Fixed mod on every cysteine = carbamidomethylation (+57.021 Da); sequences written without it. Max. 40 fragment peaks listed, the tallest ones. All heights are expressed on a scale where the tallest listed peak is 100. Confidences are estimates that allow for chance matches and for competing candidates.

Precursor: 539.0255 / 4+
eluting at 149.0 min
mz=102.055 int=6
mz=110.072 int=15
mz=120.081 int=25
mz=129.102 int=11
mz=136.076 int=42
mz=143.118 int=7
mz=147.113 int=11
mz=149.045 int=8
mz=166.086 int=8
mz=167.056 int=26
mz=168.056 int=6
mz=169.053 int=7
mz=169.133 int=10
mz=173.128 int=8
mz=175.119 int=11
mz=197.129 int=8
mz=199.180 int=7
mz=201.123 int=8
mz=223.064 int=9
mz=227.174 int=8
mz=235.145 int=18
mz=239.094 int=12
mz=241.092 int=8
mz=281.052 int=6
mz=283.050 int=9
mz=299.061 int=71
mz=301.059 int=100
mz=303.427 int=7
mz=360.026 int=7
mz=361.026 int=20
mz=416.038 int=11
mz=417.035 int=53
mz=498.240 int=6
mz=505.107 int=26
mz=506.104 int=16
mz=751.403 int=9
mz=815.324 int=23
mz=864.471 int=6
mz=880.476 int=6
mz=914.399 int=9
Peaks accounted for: y1 = 175.119, y4 = 498.240, y7 = 815.324, y8 = 914.399, a2 = 235.145, E immonium = 102.055, H immonium = 110.072, Y immonium = 136.076
First choice: VYSWNHIILLVSDDHEGR, tentative
Neutral mass: 2152.073 Da

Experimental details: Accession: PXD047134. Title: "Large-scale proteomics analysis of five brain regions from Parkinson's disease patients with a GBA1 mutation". Biological source: Homo sapiens. Sample conditions: material: brain tissue; clinical group: idiopathic Parkinson's disease. The peptides result from digestion with trypsin. The peptide ions were fragmented by HCD; the mass spectrometer was Q Exactive HF.